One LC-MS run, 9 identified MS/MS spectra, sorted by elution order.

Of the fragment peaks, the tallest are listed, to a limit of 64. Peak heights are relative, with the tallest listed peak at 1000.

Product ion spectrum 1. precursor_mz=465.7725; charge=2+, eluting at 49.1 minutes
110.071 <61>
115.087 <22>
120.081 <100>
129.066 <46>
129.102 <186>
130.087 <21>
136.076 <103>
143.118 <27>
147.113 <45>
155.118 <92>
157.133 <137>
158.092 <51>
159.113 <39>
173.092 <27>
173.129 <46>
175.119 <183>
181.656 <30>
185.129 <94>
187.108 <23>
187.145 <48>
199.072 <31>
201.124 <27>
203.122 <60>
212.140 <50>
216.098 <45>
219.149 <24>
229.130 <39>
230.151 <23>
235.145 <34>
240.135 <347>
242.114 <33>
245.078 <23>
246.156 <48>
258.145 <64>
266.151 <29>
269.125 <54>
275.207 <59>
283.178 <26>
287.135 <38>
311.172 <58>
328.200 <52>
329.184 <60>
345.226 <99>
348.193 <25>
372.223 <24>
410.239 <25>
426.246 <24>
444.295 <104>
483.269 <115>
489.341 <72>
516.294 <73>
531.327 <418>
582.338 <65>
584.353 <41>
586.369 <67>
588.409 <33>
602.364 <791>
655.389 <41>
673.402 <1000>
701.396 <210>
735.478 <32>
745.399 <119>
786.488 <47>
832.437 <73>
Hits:
1. GSIAASVVAR, almost certain, 99%
Backbone bonds with an ion: 8 of 9 | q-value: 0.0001 | Protein's organism: Mycobacterium tuberculosis
Fragment ions: [(157.13, "int(IA-CO)"), (158.09, "y1-NH3"), (159.11, "int(SV-CO)"), (173.13, "int(SI-CO)"), (175.12, "y1"), (185.13, "int(IA)"), (187.11, "int(SV)"), (201.12, "int(SI)"), (229.13, "y2-NH3"), (230.15, "a3"), (240.14, "b3-H2O"), (246.16, "y2"), (258.15, "b3"), (311.17, "b4-H2O"), (328.20, "y3-NH3"), (329.18, "b4"), (345.23, "y3"), (444.30, "y4"), (531.33, "y5"), (584.35, "y6-H2O"), (602.36, "y6"), (655.39, "y7-H2O"), (673.40, "y7"), (786.49, "y8")]

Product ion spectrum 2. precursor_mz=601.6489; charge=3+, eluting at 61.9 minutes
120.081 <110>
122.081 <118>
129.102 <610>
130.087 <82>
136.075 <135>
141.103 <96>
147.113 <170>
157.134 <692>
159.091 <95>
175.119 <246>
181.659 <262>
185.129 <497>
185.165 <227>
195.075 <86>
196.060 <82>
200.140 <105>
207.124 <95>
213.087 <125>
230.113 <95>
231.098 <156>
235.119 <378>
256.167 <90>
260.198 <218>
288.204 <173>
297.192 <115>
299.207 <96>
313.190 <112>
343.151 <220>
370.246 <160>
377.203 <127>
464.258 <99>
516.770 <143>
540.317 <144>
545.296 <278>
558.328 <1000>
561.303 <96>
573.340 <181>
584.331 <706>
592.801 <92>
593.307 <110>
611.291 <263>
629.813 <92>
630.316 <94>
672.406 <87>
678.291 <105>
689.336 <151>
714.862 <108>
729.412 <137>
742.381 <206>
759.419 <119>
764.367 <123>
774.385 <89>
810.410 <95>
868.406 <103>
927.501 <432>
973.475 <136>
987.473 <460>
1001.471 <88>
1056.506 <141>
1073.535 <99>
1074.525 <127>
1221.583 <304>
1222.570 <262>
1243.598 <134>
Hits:
1. LAAGLGVPHPDTEPAKET, highly likely, 90%
Backbone bonds with an ion: 8 of 17 | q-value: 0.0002 | Protein's organism: Mycobacterium tuberculosis
Fragment ions: [(157.13, "a2"), (185.13, "b2"), (231.10, "y2-H2O"), (256.17, "b3"), (297.19, "int(PAK)"), (313.19, "b4"), (377.20, "y3"), (545.30, "y5"), (611.29, "y11²⁺"), (629.81, "b13²⁺"), (630.32, "b13²⁺+i"), (689.34, "y13²⁺"), (774.39, "y15²⁺"), (987.47, "y9"), (1221.58, "y11")]

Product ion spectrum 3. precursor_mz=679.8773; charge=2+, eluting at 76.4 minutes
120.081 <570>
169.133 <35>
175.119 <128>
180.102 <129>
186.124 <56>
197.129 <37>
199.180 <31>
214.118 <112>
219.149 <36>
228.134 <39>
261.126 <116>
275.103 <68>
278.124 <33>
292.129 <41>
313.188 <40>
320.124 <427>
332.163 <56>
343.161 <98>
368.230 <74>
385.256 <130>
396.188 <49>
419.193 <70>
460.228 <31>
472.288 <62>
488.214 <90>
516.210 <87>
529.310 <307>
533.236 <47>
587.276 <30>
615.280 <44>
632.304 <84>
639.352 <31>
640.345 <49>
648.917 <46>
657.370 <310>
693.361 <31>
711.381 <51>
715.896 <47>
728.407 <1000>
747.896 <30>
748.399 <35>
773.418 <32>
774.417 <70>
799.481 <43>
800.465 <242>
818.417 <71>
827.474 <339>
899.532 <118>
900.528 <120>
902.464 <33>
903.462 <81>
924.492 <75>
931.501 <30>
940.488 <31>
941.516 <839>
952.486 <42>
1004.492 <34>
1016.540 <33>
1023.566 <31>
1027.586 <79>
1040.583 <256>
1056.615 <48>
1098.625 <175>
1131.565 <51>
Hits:
1. LM(ox)AQVAAGIEAIR, highly likely, 90%
Backbone bonds with an ion: 5 of 12 | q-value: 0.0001 | Protein's organism: Mycobacterium tuberculosis
Fragment ions: [(175.12, "y1"), (197.13, "b2-CH4SO"), (261.13, "b2"), (332.16, "b3"), (800.47, "y8"), (899.53, "y9"), (900.53, "y9+i"), (1027.59, "y10"), (1098.63, "y11")]
Likely also present: DGFVNVAQGSPLR, charge 2, m/z 680.35; its peaks: b3 320.12, y3 385.26, b4 419.19, y4 472.29, y5 529.31, b5 533.24, b6 632.30, y6 657.37, y7 728.41, y8 827.47, y9 941.52, y10 1040.58

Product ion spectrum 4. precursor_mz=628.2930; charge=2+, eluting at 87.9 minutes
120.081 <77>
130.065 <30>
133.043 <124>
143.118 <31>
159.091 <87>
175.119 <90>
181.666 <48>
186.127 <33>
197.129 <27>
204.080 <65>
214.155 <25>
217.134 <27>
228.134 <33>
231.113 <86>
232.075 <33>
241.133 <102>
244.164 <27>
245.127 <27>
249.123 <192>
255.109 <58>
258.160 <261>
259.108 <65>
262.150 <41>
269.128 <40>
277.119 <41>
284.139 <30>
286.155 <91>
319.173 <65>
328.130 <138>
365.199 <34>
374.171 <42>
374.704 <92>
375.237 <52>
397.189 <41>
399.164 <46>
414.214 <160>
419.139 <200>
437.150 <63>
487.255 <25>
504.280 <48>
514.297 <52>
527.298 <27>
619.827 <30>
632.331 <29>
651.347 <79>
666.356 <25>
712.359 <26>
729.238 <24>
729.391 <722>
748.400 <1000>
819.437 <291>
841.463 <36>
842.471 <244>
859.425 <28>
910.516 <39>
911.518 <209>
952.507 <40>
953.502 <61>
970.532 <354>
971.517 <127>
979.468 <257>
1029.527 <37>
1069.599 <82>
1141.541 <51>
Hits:
1. EFC(cam)APFELSR, almost certain, 99%
Backbone bonds with an ion: 8 of 9 | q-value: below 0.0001 | Protein's organism: Mycobacterium tuberculosis
Fragment ions: [(120.08, "Imm-F"), (133.04, "Imm-C(cam)"), (175.12, "y1"), (245.13, "y2-NH3"), (249.12, "a2"), (259.11, "b2-H2O"), (262.15, "y2"), (277.12, "b2"), (374.17, "int(PFE)"), (374.70, "y6²⁺"), (375.24, "y3"), (419.14, "b3-H2O"), (437.15, "b3"), (487.26, "y4-NH3"), (504.28, "y4"), (651.35, "y5"), (748.40, "y6"), (819.44, "y7"), (979.47, "y8")]
Likely also present: WVQLPLAEGSR, charge 2, m/z 628.34; its peaks: b2 286.16, y3 319.17, b3 414.21, b4 527.30, y7 729.39, y8 842.47, y9 970.53, y10 1069.60

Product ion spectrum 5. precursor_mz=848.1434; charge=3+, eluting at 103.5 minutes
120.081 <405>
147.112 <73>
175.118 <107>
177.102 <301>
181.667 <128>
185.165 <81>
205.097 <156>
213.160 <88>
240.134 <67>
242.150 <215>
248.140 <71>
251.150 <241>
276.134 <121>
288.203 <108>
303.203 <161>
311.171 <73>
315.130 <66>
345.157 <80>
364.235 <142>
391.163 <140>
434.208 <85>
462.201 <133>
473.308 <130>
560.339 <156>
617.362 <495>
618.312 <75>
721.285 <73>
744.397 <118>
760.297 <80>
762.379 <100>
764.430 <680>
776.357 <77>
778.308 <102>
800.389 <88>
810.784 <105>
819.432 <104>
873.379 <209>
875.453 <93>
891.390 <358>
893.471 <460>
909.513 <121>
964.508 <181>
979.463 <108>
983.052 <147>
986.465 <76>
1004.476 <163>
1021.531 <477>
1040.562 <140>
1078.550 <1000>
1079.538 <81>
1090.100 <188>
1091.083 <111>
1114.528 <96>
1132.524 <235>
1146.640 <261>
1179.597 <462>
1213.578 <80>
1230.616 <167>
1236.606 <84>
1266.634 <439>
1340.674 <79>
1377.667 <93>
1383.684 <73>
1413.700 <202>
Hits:
1. LHLVDFPVTLGIRPNIPQEDLR, highly likely, 90%
Backbone bonds with an ion: 7 of 21 | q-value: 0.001 | Protein's organism: Mycobacterium tuberculosis
Fragment ions: [(120.08, "Imm-F"), (175.12, "y1"), (251.15, "b2"), (288.20, "y2"), (364.24, "b3"), (909.51, "y16²⁺"), (983.05, "y17²⁺"), (1040.56, "y18²⁺"), (1090.10, "y19²⁺"), (1146.64, "y20²⁺")]
Likely also present: GFADAGSDGIIQFSTGGAEFGSGLGVK, charge 3, m/z 849.08; its peaks: y1 147.11, b2 205.10, b3 276.13, y3 303.20, b4 391.16, b5 462.20, y5 473.31, y6 560.34, y7 617.36, y8 764.43, b10 891.39, y9 893.47, y10 964.51, y11 1021.53, y12 1078.55, b12 1132.52, y13 1179.60, y14 1266.63, y15 1413.70

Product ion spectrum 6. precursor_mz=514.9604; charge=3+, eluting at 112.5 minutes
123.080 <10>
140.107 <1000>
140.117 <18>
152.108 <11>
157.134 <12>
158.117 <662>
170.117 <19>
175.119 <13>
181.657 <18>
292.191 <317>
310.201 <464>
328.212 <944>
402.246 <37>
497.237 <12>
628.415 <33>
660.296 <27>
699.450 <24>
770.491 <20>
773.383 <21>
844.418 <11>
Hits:
1. YPGDAGVLAALLLNR, highly likely, 90%
Backbone bonds with an ion: 6 of 14 | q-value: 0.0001 | Protein's organism: Mycobacterium tuberculosis
Fragment ions: [(175.12, "y1"), (402.25, "y3"), (628.42, "y5"), (660.30, "b7"), (699.45, "y6"), (770.49, "y7"), (773.38, "b8"), (844.42, "b9")]

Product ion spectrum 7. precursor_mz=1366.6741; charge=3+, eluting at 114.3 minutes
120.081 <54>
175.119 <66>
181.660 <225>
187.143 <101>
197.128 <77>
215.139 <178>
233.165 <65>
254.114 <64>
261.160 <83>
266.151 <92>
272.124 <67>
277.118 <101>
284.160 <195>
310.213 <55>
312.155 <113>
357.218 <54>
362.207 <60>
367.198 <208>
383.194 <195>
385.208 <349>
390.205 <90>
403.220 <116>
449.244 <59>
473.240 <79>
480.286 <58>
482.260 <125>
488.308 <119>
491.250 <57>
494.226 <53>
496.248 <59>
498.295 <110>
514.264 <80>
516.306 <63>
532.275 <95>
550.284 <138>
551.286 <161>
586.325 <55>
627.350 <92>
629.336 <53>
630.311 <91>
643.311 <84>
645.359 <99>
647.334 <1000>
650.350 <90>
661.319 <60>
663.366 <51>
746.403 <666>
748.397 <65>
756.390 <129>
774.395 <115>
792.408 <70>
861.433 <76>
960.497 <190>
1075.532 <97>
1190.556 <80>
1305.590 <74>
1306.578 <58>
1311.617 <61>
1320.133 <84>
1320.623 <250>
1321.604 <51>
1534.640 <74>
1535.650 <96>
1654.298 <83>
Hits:
1. LTSTLFEPVDAVSVPLHTNGATLSIGGDDDDVDVPPFMR, highly likely, 90%
Backbone bonds with an ion: 16 of 38 | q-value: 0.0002 | Protein's organism: Mycobacterium tuberculosis
Fragment ions: [(120.08, "Imm-F"), (175.12, "y1"), (187.14, "a2"), (197.13, "b2-H2O"), (215.14, "b2"), (233.17, "int(LF-CO)"), (261.16, "int(LF)"), (277.12, "int(FE)"), (284.16, "b3-H2O"), (310.21, "int(VPL)"), (312.16, "int(PVD)"), (362.21, "int(TLF)"), (383.19, "int(PVDA)"), (385.21, "b4-H2O"), (390.21, "int(LFE)"), (403.22, "b4"), (449.24, "int(STLF)"), (473.24, "int(FEPV)"), (482.26, "int(PVDAV)"), (488.31, "a5"), (491.25, "int(TLFE)"), (498.30, "b5-H2O"), (516.31, "b5"), (532.28, "y4-H2O"), (550.28, "y4"), (630.31, "y5-NH3"), (645.36, "b6-H2O"), (647.33, "y5"), (663.37, "b6"), (746.40, "y6"), (774.40, "b7-H2O"), (792.41, "b7"), (861.43, "y7"), (960.50, "y8"), (1075.53, "y9"), (1190.56, "y10"), (1305.59, "y11"), (1311.62, "y25-NH3²⁺"), (1320.13, "y25²⁺"), (1534.64, "y14"), (1535.65, "y14+i")]

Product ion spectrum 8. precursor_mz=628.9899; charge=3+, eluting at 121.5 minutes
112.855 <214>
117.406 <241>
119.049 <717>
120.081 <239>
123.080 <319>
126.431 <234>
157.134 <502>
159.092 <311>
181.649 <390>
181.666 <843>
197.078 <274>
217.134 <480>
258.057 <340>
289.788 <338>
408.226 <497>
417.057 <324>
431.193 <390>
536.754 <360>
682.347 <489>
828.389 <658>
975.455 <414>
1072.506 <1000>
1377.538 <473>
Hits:
1. ALWDTILPFADYAFNK, highly likely, 90%
Backbone bonds with an ion: 4 of 15 | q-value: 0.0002 | Protein's organism: Mycobacterium tuberculosis
Fragment ions: [(120.08, "Imm-F"), (157.13, "a2"), (159.09, "Imm-W"), (408.23, "y3"), (431.19, "int(PFAD)"), (536.75, "y9²⁺"), (682.35, "b6-H2O"), (828.39, "y7"), (975.46, "y8"), (1072.51, "y9")]

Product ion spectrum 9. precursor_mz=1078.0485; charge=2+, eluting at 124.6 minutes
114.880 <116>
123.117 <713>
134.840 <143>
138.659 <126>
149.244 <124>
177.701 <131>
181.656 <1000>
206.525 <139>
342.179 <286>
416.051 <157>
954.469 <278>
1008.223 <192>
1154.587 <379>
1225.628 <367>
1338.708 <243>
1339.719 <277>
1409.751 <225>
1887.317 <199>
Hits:
1. AAGAAMATTALASLGVFEEAFR, highly likely, 90%
Backbone bonds with an ion: 6 of 21 | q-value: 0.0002 | Protein's organism: Mycobacterium tuberculosis
Fragment ions: [(342.18, "b5"), (954.47, "y8"), (1154.59, "y10"), (1225.63, "y11"), (1338.71, "y12"), (1339.72, "b16-H2O"), (1409.75, "y13")]

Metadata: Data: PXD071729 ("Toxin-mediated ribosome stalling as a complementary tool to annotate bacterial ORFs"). The sample is from Mycobacterium tuberculosis H37Rv. Protease: trypsin. Instrument | Orbitrap Eclipse.